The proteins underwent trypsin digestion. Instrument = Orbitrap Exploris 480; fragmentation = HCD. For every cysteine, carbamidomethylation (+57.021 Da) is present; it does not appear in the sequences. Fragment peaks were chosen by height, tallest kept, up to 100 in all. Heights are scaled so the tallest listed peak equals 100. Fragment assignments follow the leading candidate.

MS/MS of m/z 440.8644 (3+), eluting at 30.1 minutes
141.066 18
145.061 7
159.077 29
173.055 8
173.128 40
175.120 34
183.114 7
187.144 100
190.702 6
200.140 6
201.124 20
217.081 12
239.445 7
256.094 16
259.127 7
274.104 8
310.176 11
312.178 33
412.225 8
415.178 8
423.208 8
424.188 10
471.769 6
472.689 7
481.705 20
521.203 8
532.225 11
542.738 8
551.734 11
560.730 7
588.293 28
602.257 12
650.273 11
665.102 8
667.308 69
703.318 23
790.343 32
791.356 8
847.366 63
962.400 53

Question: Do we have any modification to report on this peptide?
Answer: No modifications to list.

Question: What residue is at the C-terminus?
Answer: Arginine, symbol R.

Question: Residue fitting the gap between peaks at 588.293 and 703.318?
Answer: Difference 115.025, in line with aspartate (D) (residue mass 115.027).

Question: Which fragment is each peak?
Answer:
175.120 y1 +R
312.178 y2 +H
588.293 y4 +FE
703.318 y5 +D
790.343 y6 +S
847.366 y7 +G
424.188 y7^2
962.400 y8 +D
481.705 y8^2
532.225 y9^2 +T
560.730 y10^2 +G
201.124 b2 +VT
423.208 y3-H2O
415.178 y7-H2O^2
472.689 y8-H2O^2
551.734 y10-H2O^2
602.257 y11-H2O^2
183.114 b2-H2O
173.128 a2
141.066 int(TG-H2O)
145.061 int(GS)
159.077 int(TG)
173.055 int(DG)
217.081 int(TD)
256.094 int(GTD-H2O)
274.104 int(GTD)

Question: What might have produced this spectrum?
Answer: VTGTDGSDFEHR
Confidence: 0.99

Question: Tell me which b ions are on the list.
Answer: b2.